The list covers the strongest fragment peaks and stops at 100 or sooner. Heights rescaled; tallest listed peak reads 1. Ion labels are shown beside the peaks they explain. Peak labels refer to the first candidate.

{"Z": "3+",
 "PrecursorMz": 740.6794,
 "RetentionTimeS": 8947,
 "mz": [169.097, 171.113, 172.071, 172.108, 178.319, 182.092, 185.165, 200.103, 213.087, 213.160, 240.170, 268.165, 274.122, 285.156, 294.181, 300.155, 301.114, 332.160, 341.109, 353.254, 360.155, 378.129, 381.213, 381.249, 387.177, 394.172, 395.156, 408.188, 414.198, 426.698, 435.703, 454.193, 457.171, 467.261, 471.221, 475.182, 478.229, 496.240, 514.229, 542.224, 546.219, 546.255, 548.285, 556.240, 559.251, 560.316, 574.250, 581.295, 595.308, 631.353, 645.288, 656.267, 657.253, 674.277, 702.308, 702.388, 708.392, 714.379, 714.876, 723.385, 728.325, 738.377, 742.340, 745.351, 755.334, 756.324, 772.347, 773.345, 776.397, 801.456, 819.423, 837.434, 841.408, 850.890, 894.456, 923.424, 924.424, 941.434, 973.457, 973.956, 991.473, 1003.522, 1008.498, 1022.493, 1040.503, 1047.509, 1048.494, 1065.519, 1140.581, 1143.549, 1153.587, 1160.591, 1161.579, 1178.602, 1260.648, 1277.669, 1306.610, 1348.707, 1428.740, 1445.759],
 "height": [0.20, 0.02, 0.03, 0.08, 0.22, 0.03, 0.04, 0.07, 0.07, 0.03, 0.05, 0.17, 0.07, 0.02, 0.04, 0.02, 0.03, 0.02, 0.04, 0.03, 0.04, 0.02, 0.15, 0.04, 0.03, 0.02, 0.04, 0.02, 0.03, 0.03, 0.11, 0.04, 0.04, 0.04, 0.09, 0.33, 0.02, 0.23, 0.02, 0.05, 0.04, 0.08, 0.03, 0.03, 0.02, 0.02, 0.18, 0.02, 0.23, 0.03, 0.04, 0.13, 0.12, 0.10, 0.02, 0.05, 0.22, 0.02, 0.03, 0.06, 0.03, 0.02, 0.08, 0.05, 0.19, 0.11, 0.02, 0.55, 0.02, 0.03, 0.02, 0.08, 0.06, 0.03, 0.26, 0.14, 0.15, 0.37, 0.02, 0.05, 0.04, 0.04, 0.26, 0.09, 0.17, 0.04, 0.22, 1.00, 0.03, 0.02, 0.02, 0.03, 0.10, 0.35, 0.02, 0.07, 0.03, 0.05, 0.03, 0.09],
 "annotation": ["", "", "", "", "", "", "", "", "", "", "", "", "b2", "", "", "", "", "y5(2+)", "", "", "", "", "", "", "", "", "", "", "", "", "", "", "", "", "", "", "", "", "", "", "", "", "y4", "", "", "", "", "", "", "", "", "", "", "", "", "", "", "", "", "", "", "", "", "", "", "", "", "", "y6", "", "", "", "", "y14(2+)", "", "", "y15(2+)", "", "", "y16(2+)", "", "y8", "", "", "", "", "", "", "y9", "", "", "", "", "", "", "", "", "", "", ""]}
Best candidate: LC[Carbamidomethyl]VFDDMAQHNILDMLER
Match probability: 0.90
Modifications: carbamidomethylation on C2 | Molecular formula: C94H150N26O30S3 | Precursor error: -0.4 ppm | Share of listed intensity explained: 5% | Bond coverage: 8 of 17 | Order taken from the database: L1-C2, D5-Q9, N11-I12, M15-R18
Likely interfering peptide: QAPDFDVPAVLGNGEIVDSFK [z=3] - b2 200.103 | y2 294.181 | y3 381.213 | y4 496.240 | b5 559.251 | y5 595.308 | b6 674.277 | y6 708.392 | b7 773.345 | y7 837.434 | y8 894.456 | b9 941.434 | y9 1008.498 | b10 1040.503 | y10 1065.519 | b11 1153.587 | y11 1178.602 | y12 1277.669 | y13 1348.707 | y14 1445.759

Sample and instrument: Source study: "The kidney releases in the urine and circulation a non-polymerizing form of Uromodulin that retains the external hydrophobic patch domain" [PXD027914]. Sample conditions: organism: Homo sapiens; method: Orbitrap Fusion Lumos, trypsin digest, EThcD. Digested with trypsin. Fragmentation = HCD.